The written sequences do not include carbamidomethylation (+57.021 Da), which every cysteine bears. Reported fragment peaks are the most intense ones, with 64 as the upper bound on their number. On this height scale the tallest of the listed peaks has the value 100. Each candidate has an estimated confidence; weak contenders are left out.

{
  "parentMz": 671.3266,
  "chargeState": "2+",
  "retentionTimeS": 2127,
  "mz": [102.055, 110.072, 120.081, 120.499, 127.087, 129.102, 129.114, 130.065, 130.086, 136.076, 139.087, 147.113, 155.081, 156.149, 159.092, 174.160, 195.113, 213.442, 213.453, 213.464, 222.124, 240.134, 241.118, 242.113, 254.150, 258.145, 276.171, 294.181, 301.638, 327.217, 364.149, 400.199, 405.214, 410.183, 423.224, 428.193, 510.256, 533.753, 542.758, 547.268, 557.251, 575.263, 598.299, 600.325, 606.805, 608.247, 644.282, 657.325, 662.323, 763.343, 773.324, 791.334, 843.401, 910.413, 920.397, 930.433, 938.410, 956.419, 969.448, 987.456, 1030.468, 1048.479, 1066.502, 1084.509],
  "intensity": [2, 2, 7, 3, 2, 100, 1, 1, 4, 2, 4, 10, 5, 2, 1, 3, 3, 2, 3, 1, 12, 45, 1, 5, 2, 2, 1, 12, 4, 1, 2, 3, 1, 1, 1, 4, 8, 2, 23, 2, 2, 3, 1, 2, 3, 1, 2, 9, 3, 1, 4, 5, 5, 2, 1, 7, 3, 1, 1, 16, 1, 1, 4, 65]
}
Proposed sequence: EKPGSWFSEFK (0.99)
Elemental formula: C64H88N14O18; Monoisotopic mass: 1340.6401 Da; Cleavages seen: 10 of 10; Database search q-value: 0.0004; Residues whose order the peaks leave open: none
What each peak is:
- 129.102: y(1)-H2O
- 1084.509: y(9)
- 240.134: b(2)-H2O
- 542.758: y(9)^2
- 987.456: y(8)
- 294.181: y(2)
- 147.113: y(1)
- 657.325: y(5)
- 510.256: y(4)
- 120.081: imm F
- 930.433: y(7)
- 843.401: y(6)
- 155.081: internal PG
- 242.113: internal PGS
- 130.086: y(1)-NH3
- 1066.502: y(9)-H2O
- 428.193: internal PGSW
- 606.805: y(10)^2
- 575.263: internal PGSWF
- 662.323: precursor-H2O^2
- 127.087: internal PG-CO
- 102.055: a(1)
- 258.145: b(2)
- 364.149: internal FSE
- 533.753: y(9)-H2O^2
- 423.224: y(3)
- 241.118: b(2)-NH3
- 1048.479: b(9)
- 405.214: y(3)-H2O
- 276.171: y(2)-H2O
- 1030.468: b(9)-H2O
- 159.092: imm W
- 969.448: y(8)-H2O

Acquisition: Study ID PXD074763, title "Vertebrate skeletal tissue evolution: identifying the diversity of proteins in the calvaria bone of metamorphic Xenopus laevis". The analysed material came from Xenopus laevis. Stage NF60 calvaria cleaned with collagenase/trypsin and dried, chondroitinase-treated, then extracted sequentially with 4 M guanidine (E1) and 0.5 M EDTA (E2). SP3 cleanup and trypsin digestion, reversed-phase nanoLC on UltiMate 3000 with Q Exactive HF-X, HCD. The sample: material: calvaria bone (frontoparietal); time: stage NF60 (metamorphic tadpole). Protease: trypsin. Spectra were acquired by HCD fragmentation; the instrument was Q Exactive HF-X.